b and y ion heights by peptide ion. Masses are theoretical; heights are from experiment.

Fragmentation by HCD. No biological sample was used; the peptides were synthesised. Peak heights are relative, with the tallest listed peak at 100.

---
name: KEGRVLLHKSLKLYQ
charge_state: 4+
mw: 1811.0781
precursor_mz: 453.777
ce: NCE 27
mass_to_charge: [147.076, 310.140, 311.859, 354.557, 383.568, 398.756, 440.269, 463.961, 467.285, 501.656, 518.987, 531.333, 551.319, 556.010, 562.002, 631.391, 664.403, 695.438, 751.435, 751.980, 796.504, 879.530]
int: [100, 20, 5, 70, 15, 10, 55, 5, 100, 25, 20, 10, 15, 60, 100, 5, 25, 5, 70, 10, 5, 5]
ion: ["y1", "y2", "b8 3+", "b9 3+", "b10 3+", "b7 2+", "y7 2+", "b12 3+", "b8 2+", "b13 3+", "y13 3+", "b9 2+", "y4", "b14 3+", "y14 3+", "b11 2+", "y5", "b12 2+", "y6", "b13 2+", "b7", "y7"]

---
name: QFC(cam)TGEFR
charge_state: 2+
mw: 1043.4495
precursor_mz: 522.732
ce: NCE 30
mass_to_charge: [175.119, 276.134, 322.187, 385.169, 436.165, 451.230, 458.703, 508.251, 609.299, 769.330, 916.398]
int: [14, 15, 56, 14, 4, 9, 1, 78, 94, 100, 14]
ion: ["y1", "b2", "y2", "y6 2+", "b3", "y3", "y7 2+", "y4", "y5", "y6", "y7"]

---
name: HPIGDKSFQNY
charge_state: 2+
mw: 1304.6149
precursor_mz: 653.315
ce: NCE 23
mass_to_charge: [235.119, 296.124, 505.756, 562.778, 584.785, 882.447, 958.427, 1010.505, 1071.510, 1168.563]
int: [56, 12, 8, 20, 100, 4, 20, 12, 44, 32]
ion: ["b2", "y2", "b9 2+", "b10 2+", "y10 2+", "b8", "y8", "b9", "y9", "y10"]

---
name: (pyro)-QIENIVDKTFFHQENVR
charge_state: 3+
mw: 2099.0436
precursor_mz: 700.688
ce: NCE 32
mass_to_charge: [175.119, 225.123, 274.187, 354.166, 388.230, 391.699, 465.233, 468.209, 517.273, 538.767, 581.293, 589.291, 645.331, 653.339, 680.361, 710.852, 728.367, 760.386, 782.390, 816.928, 873.950, 929.459, 938.471, 1024.531, 1076.527, 1171.599, 1177.575, 1420.697]
int: [23, 21, 3, 22, 8, 26, 9, 39, 22, 9, 35, 19, 49, 43, 6, 53, 4, 100, 41, 22, 14, 25, 3, 4, 20, 3, 14, 3]
ion: ["y1", "b2", "y2", "b3", "y3", "y6 2+", "y7 2+", "b4", "y4", "y8 2+", "b5", "y9 2+", "y5", "y10 2+", "b6", "y11 2+", "b12 2+", "y12 2+", "y6", "y13 2+", "y14 2+", "y7", "y15 2+", "b9", "y8", "b10", "y9", "y11"]

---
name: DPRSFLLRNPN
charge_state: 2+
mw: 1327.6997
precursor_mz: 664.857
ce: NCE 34
mass_to_charge: [230.114, 598.830, 607.344, 960.526]
int: [4, 30, 100, 1]
ion: ["y2", "b10 2+", "y10 2+", "y8"]

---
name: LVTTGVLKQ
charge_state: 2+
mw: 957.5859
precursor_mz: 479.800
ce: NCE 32
mass_to_charge: [147.076, 213.160, 275.171, 314.207, 388.255, 423.258, 472.277, 487.324, 544.345, 571.345, 645.393, 746.441, 845.509]
int: [30, 62, 60, 8, 29, 4, 25, 6, 37, 4, 24, 100, 15]
ion: ["y1", "b2", "y2", "b3", "y3", "y8 2+", "b5", "y4", "y5", "b6", "y6", "y7", "y8"]

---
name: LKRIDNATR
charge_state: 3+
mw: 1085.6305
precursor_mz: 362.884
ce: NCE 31
mass_to_charge: [175.119, 276.167, 313.703, 347.204, 398.287, 423.233, 461.247, 487.281, 511.371, 576.274, 626.398, 689.358]
int: [11, 9, 4, 11, 3, 27, 15, 100, 2, 3, 2, 4]
ion: ["y1", "y2", "b5 2+", "y3", "b3", "y7 2+", "y4", "y8 2+", "b4", "y5", "b5", "y6"]

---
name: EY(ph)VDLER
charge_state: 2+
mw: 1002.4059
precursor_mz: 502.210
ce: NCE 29
mass_to_charge: [175.119, 304.162, 373.080, 417.246, 532.273, 631.341, 874.371]
int: [26, 34, 9, 51, 100, 62, 7]
ion: ["y1", "y2", "b2", "y3", "y4", "y5", "y6"]

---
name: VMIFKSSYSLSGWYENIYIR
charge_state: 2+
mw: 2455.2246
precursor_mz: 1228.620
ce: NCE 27
mass_to_charge: [175.119, 231.116, 344.200, 451.266, 491.269, 678.393, 706.396, 793.428, 970.499, 983.489, 1043.523, 1057.023, 1113.565, 1156.579, 1213.600, 1300.632, 1413.716, 1500.748, 1663.812, 1750.844, 1837.875, 1965.970]
int: [29, 57, 100, 43, 43, 29, 57, 29, 57, 29, 29, 29, 29, 43, 57, 71, 43, 100, 43, 29, 71, 43]
ion: ["y1", "b2", "b3", "y3", "b4", "y5", "b6", "b7", "y7", "y16 2+", "b9", "y17 2+", "y18 2+", "y8", "y9", "y10", "y11", "y12", "y13", "y14", "y15", "y16"]

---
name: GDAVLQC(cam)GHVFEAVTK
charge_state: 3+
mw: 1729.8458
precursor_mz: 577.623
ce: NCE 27
mass_to_charge: [147.113, 173.056, 244.093, 248.160, 343.161, 347.229, 418.266, 465.756, 494.267, 574.282, 638.311, 694.377, 694.853, 744.387, 779.906, 793.445, 987.526, 1147.556]
int: [3, 5, 21, 5, 7, 1, 2, 1, 1, 15, 15, 4, 100, 25, 15, 2, 4, 7]
ion: ["y1", "b2", "b3", "y2", "b4", "y3", "y4", "y8 2+", "y9 2+", "y10 2+", "y11 2+", "y6", "y12 2+", "y13 2+", "y14 2+", "y7", "y9", "y10"]

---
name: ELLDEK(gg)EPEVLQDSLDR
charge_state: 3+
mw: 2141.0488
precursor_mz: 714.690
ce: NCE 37
mass_to_charge: [175.119, 243.134, 290.146, 356.218, 367.177, 403.230, 471.245, 490.262, 586.301, 599.285, 600.288, 605.289, 733.348, 846.432, 945.500, 971.468, 1074.543, 1171.595, 1197.563, 1300.638]
int: [66, 42, 15, 2, 1, 11, 5, 100, 5, 3, 9, 73, 82, 73, 30, 3, 10, 62, 2, 10]
ion: ["y1", "b2", "y2", "b3", "y6 2+", "y3", "b4", "y4", "y10 2+", "b9 2+", "b5", "y5", "y6", "y7", "y8", "b7", "y9", "y10", "b9", "y11"]